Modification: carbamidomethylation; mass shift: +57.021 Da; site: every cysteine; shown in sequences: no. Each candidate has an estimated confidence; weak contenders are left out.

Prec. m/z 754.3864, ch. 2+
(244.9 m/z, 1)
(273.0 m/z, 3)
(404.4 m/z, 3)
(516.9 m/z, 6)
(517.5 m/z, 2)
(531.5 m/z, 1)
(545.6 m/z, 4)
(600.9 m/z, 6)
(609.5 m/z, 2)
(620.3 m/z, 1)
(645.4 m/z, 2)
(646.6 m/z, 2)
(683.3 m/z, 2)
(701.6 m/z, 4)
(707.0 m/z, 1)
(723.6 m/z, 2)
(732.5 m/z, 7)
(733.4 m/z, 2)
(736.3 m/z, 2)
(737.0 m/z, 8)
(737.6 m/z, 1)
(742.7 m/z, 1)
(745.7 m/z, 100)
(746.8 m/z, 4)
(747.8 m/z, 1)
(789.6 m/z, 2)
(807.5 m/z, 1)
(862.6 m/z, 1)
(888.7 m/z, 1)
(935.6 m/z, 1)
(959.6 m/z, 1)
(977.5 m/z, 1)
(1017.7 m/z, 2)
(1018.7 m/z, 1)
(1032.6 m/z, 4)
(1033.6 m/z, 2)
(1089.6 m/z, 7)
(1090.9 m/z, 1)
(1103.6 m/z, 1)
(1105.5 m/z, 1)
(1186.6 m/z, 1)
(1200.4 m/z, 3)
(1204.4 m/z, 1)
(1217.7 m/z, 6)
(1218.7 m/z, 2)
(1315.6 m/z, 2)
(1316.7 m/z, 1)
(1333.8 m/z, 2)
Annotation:
745.7 → p-H2O++
1333.8 → b_11
Proposed peptide: FRVNFPTEVNER (prob. 0.80); another sequence or form (prob. 0.20)

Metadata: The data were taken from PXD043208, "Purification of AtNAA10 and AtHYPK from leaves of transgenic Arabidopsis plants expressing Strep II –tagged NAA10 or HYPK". Sample species: Arabidopsis thaliana. Recorded for this sample: material: leaf; time: 6 weeks after germination; medium: soil, short-day; extract: Strep-Tactin XT affinity pull-down eluate. Cleavage enzyme: trypsin. The instrument in this experiment was Q Exactive HF; ions were fragmented by CID. Fragments were measured at unit resolution, so match them within 0.5 m/z.